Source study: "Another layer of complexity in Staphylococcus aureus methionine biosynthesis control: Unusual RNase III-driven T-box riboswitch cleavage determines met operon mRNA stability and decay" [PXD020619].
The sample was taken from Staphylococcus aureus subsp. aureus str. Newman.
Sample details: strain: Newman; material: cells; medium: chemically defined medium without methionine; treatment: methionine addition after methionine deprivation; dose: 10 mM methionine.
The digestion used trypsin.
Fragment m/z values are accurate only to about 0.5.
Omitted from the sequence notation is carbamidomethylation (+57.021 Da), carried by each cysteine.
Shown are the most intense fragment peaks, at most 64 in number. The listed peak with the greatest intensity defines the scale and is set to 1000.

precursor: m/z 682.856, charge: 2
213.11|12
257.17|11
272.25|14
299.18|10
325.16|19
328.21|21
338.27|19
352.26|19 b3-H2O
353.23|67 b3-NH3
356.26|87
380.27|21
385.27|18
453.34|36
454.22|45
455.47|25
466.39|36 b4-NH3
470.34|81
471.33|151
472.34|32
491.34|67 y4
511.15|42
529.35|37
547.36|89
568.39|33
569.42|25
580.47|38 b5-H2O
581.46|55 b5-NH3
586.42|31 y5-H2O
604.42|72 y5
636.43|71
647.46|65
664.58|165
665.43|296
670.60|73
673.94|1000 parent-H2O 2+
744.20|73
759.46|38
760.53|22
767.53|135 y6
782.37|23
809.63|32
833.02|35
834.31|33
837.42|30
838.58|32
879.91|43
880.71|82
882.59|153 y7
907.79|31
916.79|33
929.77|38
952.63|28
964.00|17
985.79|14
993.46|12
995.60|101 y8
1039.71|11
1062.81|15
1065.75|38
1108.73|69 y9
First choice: QQILDYIETNK (prob. 99%)
Modifications: none
Chemical formula: C60H97N15O21
Monoisotopic mass: 1363.6983 Da
Backbone bonds with an ion: 6 of 10
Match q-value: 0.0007
Protein match: Peptidase M20 domain-containing protein 2 (NWMN_2037, A0A0H3KI11)
Position in protein: 5-15
Precursor neutral mass: 1363.697 Da